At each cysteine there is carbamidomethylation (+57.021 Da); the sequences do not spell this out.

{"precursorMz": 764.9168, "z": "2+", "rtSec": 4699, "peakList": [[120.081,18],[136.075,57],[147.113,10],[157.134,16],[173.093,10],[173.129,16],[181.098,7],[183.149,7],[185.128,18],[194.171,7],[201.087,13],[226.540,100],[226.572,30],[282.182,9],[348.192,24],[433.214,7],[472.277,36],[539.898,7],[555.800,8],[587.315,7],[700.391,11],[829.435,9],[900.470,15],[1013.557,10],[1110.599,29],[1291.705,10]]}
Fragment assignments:
147.113 y1 +K
472.277 y4 +PEV
587.315 y5 +D
900.470 y8 +AEI
1013.557 y9 +L
1110.599 y10 +P
555.800 y10(2+)
185.128 b2 +AL
348.192 b3 +Y
700.391 b7
829.435 b8 +E
157.134 a2
173.093 internal AE-28
201.087 internal AE
282.182 internal APL
136.075 immonium Y
Peptide call: ALYAPLAEIDPEVK
Estimated probability: 0.99
Runners-up: none
Elemental formula: C71H113N15O22
Mass error: +0.4 ppm
Explained intensity: 57%
Cleavages seen: 10 of 13
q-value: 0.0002
Observed mass: 1527.819 Da

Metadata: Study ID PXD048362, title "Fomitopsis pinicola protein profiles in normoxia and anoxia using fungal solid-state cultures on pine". Organism(s): Fomitopsis pinicola. The digesting enzyme was trypsin. Tandem mass spectra were obtained on Orbitrap Exploris 480.